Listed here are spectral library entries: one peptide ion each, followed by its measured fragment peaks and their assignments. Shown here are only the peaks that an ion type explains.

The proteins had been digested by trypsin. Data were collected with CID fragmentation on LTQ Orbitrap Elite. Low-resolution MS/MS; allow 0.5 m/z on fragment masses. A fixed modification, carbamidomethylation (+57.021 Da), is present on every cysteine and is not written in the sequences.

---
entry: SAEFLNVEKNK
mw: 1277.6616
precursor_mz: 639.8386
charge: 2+
mz_array: [288.12, 435.22, 496.44, 501.28, 518.33, 560.70, 596.54, 617.40, 618.30, 630.50, 714.42, 731.45, 743.50, 761.37, 844.66, 845.56, 974.55, 991.62, 992.64, 1132.51]
intensity_array: [0.273, 0.264, 0.544, 0.274, 0.200, 0.819, 0.623, 0.796, 0.299, 1.000, 0.328, 0.980, 0.193, 0.318, 0.646, 0.213, 0.212, 0.597, 0.441, 0.207]
ion: ["b3", "b4", "y8²⁺", "y4-NH3", "y4", "y9²⁺", "y10²⁺", "y5", "y5 isotope", "precursor-H2O²⁺", "y6-NH3", "y6", "b7-H2O", "b7", "y7", "y7 isotope", "y8-NH3", "y8", "y8 isotope", "b10"]
Chance of being right: 99%